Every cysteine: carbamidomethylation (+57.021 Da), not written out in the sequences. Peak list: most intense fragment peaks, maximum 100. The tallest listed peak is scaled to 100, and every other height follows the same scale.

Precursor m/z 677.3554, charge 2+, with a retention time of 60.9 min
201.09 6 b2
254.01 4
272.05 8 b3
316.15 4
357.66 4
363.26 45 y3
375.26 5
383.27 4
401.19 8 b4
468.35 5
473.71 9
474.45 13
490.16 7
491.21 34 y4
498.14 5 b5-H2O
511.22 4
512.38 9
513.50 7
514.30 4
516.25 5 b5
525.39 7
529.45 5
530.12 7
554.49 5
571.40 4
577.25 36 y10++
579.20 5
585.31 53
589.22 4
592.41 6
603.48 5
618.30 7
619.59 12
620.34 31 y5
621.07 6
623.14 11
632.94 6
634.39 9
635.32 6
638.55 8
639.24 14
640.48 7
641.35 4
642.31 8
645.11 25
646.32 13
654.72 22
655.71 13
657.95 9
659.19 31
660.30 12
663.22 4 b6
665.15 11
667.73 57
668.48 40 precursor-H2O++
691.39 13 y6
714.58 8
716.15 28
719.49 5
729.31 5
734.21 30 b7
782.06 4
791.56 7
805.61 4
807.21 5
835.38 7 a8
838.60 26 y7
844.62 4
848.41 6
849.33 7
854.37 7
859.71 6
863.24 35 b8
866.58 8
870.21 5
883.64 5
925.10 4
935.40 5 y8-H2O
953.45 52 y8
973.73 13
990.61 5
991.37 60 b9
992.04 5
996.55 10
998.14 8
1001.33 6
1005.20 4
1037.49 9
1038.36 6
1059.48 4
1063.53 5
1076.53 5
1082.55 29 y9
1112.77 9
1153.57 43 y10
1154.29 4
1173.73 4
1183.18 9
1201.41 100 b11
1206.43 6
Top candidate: SLAEDFAEQPIK[Label:13C(6)]
Probability: 99%
Intensity explained: 47%
Backbone bonds with an ion: 9 of 11
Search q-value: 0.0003
Organism: Mus musculus
Measured neutral mass: 1352.696 Da
Order not shown by the fragments: S1-L2, P10-I11

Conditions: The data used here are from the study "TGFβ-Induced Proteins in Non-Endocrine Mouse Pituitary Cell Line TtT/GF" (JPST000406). This one is from Mus musculus. Experimental condition: strain: TtT/GF; material: cultured cells; silac mix: vehicle (light) and SB431542 TGFβ receptor I inhibitor (heavy); fraction: fraction 3. Peptides were produced with trypsin as the protease. Which instrument? LTQ Orbitrap. Low-resolution MS/MS; allow 0.5 m/z on fragment masses.